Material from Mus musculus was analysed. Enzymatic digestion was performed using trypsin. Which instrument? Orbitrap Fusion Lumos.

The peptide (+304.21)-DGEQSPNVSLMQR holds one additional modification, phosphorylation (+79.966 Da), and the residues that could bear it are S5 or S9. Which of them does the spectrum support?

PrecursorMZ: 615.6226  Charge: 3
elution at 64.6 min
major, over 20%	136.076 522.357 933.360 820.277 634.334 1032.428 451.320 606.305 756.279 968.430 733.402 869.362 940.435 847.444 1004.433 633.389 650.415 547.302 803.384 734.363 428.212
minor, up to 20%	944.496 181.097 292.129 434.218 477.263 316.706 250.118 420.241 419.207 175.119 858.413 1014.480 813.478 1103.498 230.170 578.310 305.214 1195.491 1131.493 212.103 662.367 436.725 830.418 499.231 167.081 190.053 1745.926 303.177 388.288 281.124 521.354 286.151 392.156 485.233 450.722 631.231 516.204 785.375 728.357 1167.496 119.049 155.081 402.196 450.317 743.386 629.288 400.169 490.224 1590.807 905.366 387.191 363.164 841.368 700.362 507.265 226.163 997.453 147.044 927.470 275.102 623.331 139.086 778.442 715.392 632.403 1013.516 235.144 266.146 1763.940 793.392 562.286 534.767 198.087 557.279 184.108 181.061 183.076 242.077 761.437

The position is S5, as in (+304.21)-DGEQS(+79.97)PNVSLMQR. With the modification on S5 there is a fit to y5 at 634.334, y6 at 733.402 and y7 at 847.444; with it on S9 there is not.

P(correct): 0.99
Fragment matches: y1 175.119, y2 303.177, y3 434.218, y4 547.302, y5 634.334, y6 733.402, y7 847.444, y8 944.496, b1 420.241, b2 477.263, b3 606.305, b4 734.363, y2-NH3 286.151, y6-H2O 715.392, y7-NH3 830.418, y8-NH3 927.470, y9-H3PO4 1013.516, y9-H3PO4++ 507.265, b5-H3PO4 803.384, b7-H3PO4 1014.480, a3 578.310, cleaved tag 305.214